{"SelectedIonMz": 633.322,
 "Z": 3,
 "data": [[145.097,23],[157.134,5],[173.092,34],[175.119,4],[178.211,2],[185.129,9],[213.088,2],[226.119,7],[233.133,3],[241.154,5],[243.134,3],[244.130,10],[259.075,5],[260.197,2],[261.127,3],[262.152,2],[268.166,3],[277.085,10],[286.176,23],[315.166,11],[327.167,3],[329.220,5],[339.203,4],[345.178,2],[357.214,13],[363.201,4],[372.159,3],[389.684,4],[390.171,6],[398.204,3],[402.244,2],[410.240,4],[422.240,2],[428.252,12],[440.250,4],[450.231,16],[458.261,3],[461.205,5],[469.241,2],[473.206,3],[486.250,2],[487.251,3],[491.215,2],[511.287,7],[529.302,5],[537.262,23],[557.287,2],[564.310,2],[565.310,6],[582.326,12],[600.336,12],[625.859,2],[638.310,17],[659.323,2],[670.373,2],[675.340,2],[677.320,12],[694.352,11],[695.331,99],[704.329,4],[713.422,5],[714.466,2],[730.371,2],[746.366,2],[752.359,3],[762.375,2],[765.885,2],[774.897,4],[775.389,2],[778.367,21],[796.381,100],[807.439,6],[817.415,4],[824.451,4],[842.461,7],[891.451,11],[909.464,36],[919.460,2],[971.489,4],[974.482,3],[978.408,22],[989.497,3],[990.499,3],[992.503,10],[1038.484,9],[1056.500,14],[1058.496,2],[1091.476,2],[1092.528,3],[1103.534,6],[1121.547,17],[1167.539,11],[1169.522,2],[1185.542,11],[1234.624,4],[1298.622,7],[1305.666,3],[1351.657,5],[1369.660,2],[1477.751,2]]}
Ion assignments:
mz,ion
145.097,a2
157.134,internal AI-28
173.092,b2
175.119,y1
185.129,internal AI
226.119,internal ATA-18
233.133,internal M[Oxidation]L-28
243.134,internal IE
244.130,internal ATA
259.075,internal EM[Oxidation]-18
261.127,internal M[Oxidation]L
262.152,y2
268.166,b3-18
277.085,internal EM[Oxidation]
286.176,b3
315.166,internal ATAA
329.220,a4
339.203,b4-18
357.214,b4
363.201,y3
372.159,internal IEM[Oxidation]-18
389.684,y8-18^2
390.171,internal IEM[Oxidation]
440.250,b5-18
450.231,y4
458.261,b5
461.205,internal AIEM[Oxidation]
491.215,internal EM[Oxidation]LT
511.287,b6-18
529.302,b6
537.262,y5
582.326,b7-18
600.336,b7
638.310,y6
677.320,y7-18
695.331,y7
713.422,b8
762.375,y15-18^2
778.367,y8-18
796.381,y8
824.451,b9-18
842.461,b9
891.451,y9-18
909.464,y9
971.489,b10-18
989.497,b10
990.499,b10+i
992.503,y10-64
1038.484,y10-18
1056.500,y10
1121.547,y11-64
1167.539,y11-18
1185.542,y11
1234.624,y12-64
1298.622,y12
1305.666,y13-64
1351.657,y13-18
1369.660,y13
1477.751,y15-64
Match: TAIATAAIEM[Oxidation]LTGTSSTSR
Probability: 0.99
Monoisotopic mass: 1896.9463 Da | Bonds covered: 17 of 18 | Observed mass: 1896.944 Da

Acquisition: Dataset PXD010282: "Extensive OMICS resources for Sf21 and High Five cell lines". The study's record names Spodoptera frugiperda and Trichoplusia ni. Conditions of this sample: strain: High Five; material: cells; extract: tryptic peptides, high pH reversed-phase prefractionated; method: MaxQuant Andromeda peak list, HCD FTMS. The protease used was trypsin. Multiply charged fragments may be listed at their singly charged m/z, since the data were charge-deconvoluted.